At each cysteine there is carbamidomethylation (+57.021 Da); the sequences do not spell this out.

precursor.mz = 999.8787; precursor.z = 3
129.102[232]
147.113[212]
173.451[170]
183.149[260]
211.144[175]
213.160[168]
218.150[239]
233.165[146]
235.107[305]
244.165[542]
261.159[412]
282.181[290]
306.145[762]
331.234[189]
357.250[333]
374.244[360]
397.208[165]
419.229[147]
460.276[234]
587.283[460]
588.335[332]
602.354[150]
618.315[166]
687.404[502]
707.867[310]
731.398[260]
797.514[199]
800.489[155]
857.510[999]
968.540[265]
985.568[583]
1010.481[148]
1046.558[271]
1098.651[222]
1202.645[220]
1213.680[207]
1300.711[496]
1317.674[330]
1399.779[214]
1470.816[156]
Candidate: FLLLDEPFAGVDPIAVSDIQGIVQELAK
Est. probability: 0.99
Formula: C139H221N31O42
Monoisotopic mass: 2996.6110 Da
Error: +1.1 ppm
Explained intensity: 74%
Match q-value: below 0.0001
Stretches of unproven order: F1-L2, L4-D5, P7-A9, G10-V11, P13-I14
Marked peaks: 129.102: y1-H2O, 147.113: y1, 183.149: int PI-CO, 211.144: int PI, 213.160: int IV, 218.150: y2, 233.165: a2, 261.159: b2, 282.181: int PIA, 331.234: y3, 374.244: b3, 397.208: int DPIA, 460.276: y4, 587.283: int PFAGVD, 588.335: y5, 602.354: b5, 687.404: y6, 731.398: b6, 800.489: y7, 857.510: y8, 968.540: y9-NH3, 985.568: y9, 1046.558: b9, 1098.651: y10, 1202.645: b11, 1213.680: y11, 1300.711: y12, 1317.674: b12, 1399.779: y13, 1470.816: y14
Another precursor seems to contribute: SFALPENVDVENIEASSENGVLEVVLPK, 3+, precursor 1000.18. Ions: 235.107: b2, 244.165: y2, 306.145: b3, 357.250: y3, 419.229: b4, 797.514: y7

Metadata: The study covers Sulfurospirillum multivorans and Sulfurospirillum cavolei NBRC 109482. Recorded for this sample: material: cells; extract: crude extract, short SDS gel cleanup. The protein sample was treated with trypsin for digestion. Run on Orbitrap Fusion, fragmented with HCD.